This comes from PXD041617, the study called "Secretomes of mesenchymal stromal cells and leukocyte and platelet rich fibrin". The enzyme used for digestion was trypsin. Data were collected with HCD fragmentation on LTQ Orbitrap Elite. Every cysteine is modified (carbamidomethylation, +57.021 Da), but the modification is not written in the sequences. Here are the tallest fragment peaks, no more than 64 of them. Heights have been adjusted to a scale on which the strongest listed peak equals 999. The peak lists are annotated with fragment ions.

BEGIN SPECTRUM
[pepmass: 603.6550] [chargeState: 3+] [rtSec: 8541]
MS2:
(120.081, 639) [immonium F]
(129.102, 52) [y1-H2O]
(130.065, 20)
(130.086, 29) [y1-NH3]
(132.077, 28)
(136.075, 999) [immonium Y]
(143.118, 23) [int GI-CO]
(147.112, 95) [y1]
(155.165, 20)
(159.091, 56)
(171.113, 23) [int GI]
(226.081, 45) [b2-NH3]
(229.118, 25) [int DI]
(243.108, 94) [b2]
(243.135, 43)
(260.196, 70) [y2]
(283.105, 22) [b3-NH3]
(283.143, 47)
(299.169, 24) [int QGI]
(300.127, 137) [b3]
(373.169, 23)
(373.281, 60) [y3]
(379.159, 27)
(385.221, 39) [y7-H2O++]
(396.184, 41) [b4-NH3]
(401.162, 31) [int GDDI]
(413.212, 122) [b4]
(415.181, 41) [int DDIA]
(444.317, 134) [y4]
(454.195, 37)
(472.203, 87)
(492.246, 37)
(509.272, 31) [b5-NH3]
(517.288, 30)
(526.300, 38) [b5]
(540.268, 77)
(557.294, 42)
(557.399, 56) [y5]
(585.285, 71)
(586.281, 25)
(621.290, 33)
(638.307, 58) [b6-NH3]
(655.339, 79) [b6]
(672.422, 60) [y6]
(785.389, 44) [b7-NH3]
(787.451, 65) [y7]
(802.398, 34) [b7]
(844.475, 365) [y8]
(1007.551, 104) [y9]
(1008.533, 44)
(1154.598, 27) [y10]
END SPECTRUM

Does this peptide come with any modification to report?
None.

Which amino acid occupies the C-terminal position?
Lysine, written K.

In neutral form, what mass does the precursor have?
1807.943 Da, found by subtracting 1.00728 from the m/z and multiplying the difference by 3.

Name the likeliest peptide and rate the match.
NQGILEFYGDDIALLK (0.99)

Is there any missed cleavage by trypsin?
There are none.

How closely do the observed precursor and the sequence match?
Theoretical m/z = 603.6525, thus error = +4.2 ppm.